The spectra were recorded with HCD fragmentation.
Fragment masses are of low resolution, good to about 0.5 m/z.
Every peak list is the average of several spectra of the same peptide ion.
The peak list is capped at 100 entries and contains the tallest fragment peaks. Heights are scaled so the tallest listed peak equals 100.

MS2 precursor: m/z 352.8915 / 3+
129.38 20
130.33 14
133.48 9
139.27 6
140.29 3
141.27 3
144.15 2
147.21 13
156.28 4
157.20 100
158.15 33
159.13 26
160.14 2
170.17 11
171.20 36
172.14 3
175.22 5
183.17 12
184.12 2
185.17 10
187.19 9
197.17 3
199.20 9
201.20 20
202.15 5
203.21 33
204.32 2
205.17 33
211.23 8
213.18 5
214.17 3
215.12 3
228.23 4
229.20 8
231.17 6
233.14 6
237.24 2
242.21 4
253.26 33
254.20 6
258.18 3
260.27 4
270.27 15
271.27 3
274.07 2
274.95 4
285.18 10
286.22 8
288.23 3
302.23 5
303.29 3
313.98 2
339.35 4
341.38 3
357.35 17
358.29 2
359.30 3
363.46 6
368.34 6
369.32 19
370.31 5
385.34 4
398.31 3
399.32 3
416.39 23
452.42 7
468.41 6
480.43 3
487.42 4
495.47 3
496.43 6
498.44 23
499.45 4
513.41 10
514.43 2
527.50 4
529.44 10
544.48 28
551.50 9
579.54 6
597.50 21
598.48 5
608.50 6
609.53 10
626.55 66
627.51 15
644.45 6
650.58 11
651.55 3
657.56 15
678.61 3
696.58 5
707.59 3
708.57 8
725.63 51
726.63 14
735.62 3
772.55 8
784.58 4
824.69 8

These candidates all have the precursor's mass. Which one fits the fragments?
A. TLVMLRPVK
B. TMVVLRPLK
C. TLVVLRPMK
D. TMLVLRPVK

Candidate B: TMVVLRPLK.

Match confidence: 99%
Fragment matches:
147.21 y1
205.17 a2
233.14 b2
260.27 y2
339.35 y3-H2O
357.35 y3
358.29 y3 isotope
513.41 y4
514.43 y4 isotope
544.48 b5
609.53 y5-NH3
626.55 y5
627.51 y5 isotope
725.63 y6
726.63 y6 isotope
824.69 y7